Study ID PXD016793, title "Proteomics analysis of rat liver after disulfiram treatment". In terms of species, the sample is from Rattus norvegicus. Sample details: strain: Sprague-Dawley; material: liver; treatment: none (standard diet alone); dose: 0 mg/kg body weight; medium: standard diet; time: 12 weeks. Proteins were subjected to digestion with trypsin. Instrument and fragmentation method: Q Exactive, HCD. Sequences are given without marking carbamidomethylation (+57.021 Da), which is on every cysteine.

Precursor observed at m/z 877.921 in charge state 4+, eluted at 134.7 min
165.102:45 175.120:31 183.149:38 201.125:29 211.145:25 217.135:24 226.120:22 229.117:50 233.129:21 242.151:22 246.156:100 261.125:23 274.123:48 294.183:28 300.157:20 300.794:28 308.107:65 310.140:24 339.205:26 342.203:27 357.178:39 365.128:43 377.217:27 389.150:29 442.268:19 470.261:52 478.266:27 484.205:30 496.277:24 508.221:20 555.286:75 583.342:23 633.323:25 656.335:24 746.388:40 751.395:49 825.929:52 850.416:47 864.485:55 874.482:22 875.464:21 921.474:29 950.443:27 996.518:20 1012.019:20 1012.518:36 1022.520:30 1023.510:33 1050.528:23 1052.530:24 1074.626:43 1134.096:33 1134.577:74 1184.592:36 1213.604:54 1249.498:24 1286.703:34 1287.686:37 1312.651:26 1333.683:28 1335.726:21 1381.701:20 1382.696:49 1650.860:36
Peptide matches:
1. LCDLYALHGVLTNSGDFLHDGFLSGAQVDM[+15.9949]AR 60%
Neutral mass: 3507.655 Da
Peak identities: [(175.120, "y1"), (246.156, "y2"), (274.123, "b2"), (389.150, "b3"), (508.221, "y4"), (950.443, "y9")]